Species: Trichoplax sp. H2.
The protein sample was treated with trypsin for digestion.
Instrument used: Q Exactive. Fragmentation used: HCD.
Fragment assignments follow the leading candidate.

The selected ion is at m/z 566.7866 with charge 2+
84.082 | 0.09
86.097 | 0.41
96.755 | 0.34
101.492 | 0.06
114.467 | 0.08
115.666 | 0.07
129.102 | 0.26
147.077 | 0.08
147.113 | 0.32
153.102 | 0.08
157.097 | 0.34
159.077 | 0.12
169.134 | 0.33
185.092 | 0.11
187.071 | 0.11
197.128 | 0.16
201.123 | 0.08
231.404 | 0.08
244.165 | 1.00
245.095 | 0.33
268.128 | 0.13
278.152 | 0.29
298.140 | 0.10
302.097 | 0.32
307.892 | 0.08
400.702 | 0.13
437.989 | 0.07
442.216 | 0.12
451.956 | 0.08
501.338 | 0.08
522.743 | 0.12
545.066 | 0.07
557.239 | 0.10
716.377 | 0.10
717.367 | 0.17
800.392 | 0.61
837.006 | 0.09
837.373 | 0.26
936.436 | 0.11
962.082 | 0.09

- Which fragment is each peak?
  y1 147.11 | y2 278.15 | y5 2+ 268.13 | y8 837.37 | y9 936.44 | b2 197.13 | y1-H2O 129.10 | a2 169.13 | K-NH3 immonium 84.08

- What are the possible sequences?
  VPVSQSAADMK
Est. probability: 99%
Next best: nothing close

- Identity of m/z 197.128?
  Ion: b2. m/z: 197.128. Corresponds to the first 2 residues (VP), charge 1+.

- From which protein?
  Guanine nucleotide-binding protein subunit gamma (TRIADDRAFT_37130, B3RMM7, Trichoplax adhaerens), residues 24 to 34.

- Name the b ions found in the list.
  b2.

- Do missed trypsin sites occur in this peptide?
  No missed cleavages.